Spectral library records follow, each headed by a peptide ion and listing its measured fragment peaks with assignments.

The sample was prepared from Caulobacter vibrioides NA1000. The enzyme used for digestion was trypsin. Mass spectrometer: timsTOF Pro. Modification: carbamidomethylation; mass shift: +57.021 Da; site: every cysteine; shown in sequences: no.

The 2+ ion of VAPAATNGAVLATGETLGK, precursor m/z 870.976
1570.838 : 999 y17
1740.948 : 732 precursor
889.496 : 214 y9
786.932 : 150
1722.924 : 147
776.413 : 116 y8
511.289 : 112 b6
753.394 : 96 b9
705.383 : 91 y7
965.541 : 86 b11
1703.918 : 75
682.357 : 62 b8
566.249 : 52
410.240 : 47 b5
823.461 : 47
1116.638 : 46 y12
777.907 : 46
339.205 : 41 b4
1231.667 : 41
795.430 : 36
625.327 : 33 b7
862.489 : 32
1060.601 : 32 y11 13C
821.443 : 32 y18++
437.222 : 30
1059.593 : 30 y11
422.238 : 28
566.169 : 27
627.337 : 27
398.165 : 27
610.314 : 25
768.895 : 25
527.263 : 24
662.879 : 23
738.487 : 23
863.453 : 23
592.307 : 22
628.253 : 21
502.245 : 21
666.357 : 21 y14++
808.425 : 21
318.217 : 20
324.174 : 20
341.187 : 20
1403.771 : 20
764.882 : 19
243.109 : 18 int(NGA)
937.556 : 18
834.461 : 17 b10-H2O
952.324 : 17
418.268 : 17 y4
937.507 : 17
455.224 : 16 int(PAATN)
604.322 : 16 y6
702.380 : 16
607.319 : 15 b7-H2O
1370.730 : 15
452.215 : 14
638.303 : 14
822.374 : 14
947.522 : 14 b11-H2O
893.598 : 14
753.360 : 13
989.567 : 13
Conf.: secure

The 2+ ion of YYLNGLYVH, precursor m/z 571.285
815.438 : 999 y7
299.137 : 730 a2
702.355 : 648 y6
817.410 : 638
918.461 : 580
327.129 : 360 b2
720.359 : 351
978.500 : 325 y8
588.308 : 295 y5
531.292 : 253 y4
448.217 : 252 int(YLNG)
643.314 : 223
643.340 : 220
690.323 : 219
544.276 : 217
644.365 : 183
418.207 : 173 y3
786.450 : 167
715.402 : 143
403.192 : 141
409.201 : 139
798.403 : 138 y7-NH3
536.237 : 134
607.276 : 134
547.287 : 129
440.214 : 128 b3
285.157 : 123 int(LNG)
673.334 : 97
398.233 : 93
329.166 : 87
481.239 : 87 y8-NH3++
381.214 : 86
806.432 : 86
480.283 : 83
660.367 : 83
260.125 : 80
714.330 : 79
530.264 : 77
534.310 : 77
409.214 : 73
459.735 : 68
509.280 : 66
548.342 : 66
416.256 : 65
604.792 : 65
266.113 : 64
429.210 : 64
480.214 : 64
353.217 : 63
667.319 : 63
255.144 : 61 y2
477.197 : 61
563.278 : 61
703.333 : 61
802.435 : 61
548.130 : 60
988.437 : 60
261.081 : 59
383.235 : 59
519.295 : 59
542.310 : 59
567.778 : 58
702.418 : 57
227.172 : 56
Conf.: secure

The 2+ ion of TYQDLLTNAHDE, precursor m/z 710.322
686.275 : 999 y6
1138.508 : 718 y10-NH3
800.355 : 578
1137.505 : 511
1137.513 : 505 y10-H2O
508.203 : 477 b4
237.120 : 461 a2
1027.471 : 409 y9
799.356 : 406 y7
400.144 : 365 y3
1419.654 : 341
912.445 : 337 y8
660.301 : 266
471.186 : 263 y4
593.295 : 241 a5
1155.509 : 223
579.276 : 208 b10++
621.287 : 195 b5
603.272 : 181 b5-H2O
712.364 : 167
490.189 : 160 b4-H2O
554.279 : 159
585.257 : 154
693.811 : 154
1155.532 : 153 y10
667.339 : 150
407.158 : 148 int(YQD)
586.221 : 146
1010.439 : 142 y9-NH3
652.293 : 140
581.943 : 132
702.863 : 132
283.101 : 127
569.791 : 127
550.191 : 121
553.293 : 121
668.268 : 116 y6-H2O
604.290 : 110
659.885 : 110
701.336 : 109
651.787 : 107
870.999 : 107
589.296 : 105
925.465 : 101
689.331 : 99
536.276 : 96
639.815 : 96
474.164 : 93
613.590 : 93
681.835 : 93
324.129 : 91 int(AHD)
357.168 : 91
657.861 : 91
690.783 : 91
712.391 : 91
244.091 : 88 int(QD)
287.128 : 88
486.250 : 88
586.237 : 88
486.181 : 87
530.702 : 87
193.098 : 85
465.150 : 85
611.767 : 85
Conf.: secure

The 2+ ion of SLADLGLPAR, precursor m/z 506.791
671.419 : 999
543.359 : 635
770.487 : 390
812.461 : 375 y8
513.312 : 365 y5
741.423 : 195 y7
626.398 : 187 y6
653.393 : 178
326.179 : 102 y3-NH3
343.205 : 94 y3
313.222 : 75
486.339 : 70
341.217 : 56
372.249 : 47
242.149 : 44
387.187 : 41 b4
482.252 : 36
341.210 : 26
497.310 : 23
358.246 : 22
356.224 : 20
299.167 : 19
353.182 : 18
407.226 : 18
757.430 : 18
771.508 : 18
437.241 : 17
653.369 : 17
469.314 : 17
275.183 : 16
375.262 : 16
941.601 : 16
433.291 : 15
511.321 : 14
228.127 : 14
443.287 : 14
454.266 : 14 y9-H2O++
466.262 : 14
469.274 : 13
794.444 : 13 y8-H2O
625.372 : 12
354.222 : 12
468.228 : 12
544.381 : 12
754.456 : 12
353.222 : 11
326.193 : 11
523.283 : 11
757.484 : 11
427.227 : 11
408.769 : 10
369.172 : 10 b4-H2O
753.452 : 10
277.159 : 10
472.276 : 10
Conf.: secure